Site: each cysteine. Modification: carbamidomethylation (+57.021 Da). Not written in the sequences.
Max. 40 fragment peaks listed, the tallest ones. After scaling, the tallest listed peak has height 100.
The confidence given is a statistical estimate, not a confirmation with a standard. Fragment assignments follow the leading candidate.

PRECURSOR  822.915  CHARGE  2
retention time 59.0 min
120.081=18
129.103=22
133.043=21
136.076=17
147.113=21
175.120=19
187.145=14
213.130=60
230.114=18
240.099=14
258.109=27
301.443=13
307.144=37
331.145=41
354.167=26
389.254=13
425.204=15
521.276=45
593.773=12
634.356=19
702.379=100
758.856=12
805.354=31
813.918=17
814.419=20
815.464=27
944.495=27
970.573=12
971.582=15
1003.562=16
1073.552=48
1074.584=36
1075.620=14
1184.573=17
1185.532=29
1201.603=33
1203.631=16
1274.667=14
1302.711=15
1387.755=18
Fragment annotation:
mz,ion
175.120,y(1) +R
389.254,y(3) +TL
702.379,y(6) +PTD
815.464,y(7) +I
1073.552,y(9) +EE
1201.603,y(10) +Q
331.145,b(3) +LGC
1184.573,y(10)-17
813.918,parent-18(2+)
133.043,imm C(cam)
814.419,parent-18(2+) iso1
Best candidate: LGCLQEEIPTDTLR - very strong
Mods: only the fixed ones
Theoretical neutral mass: 1643.8189 Da
Bonds covered: 7 of 13
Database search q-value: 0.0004
Source protein: Sterol 26-hydroxylase, mitochondrial (cyp27a2, A0AC58JTG1)
Position in protein: 273-286
Neutral mass: 1643.815 Da
Order not shown by the fragments: L1-C3, P9-D11, T12-L13

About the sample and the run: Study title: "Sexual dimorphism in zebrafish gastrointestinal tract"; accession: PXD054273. Biological source: Danio rerio. Recorded for this sample: material: gastrointestinal tract. Digestion enzyme: trypsin. Fragmentation by HCD; spectra measured on Q Exactive HF.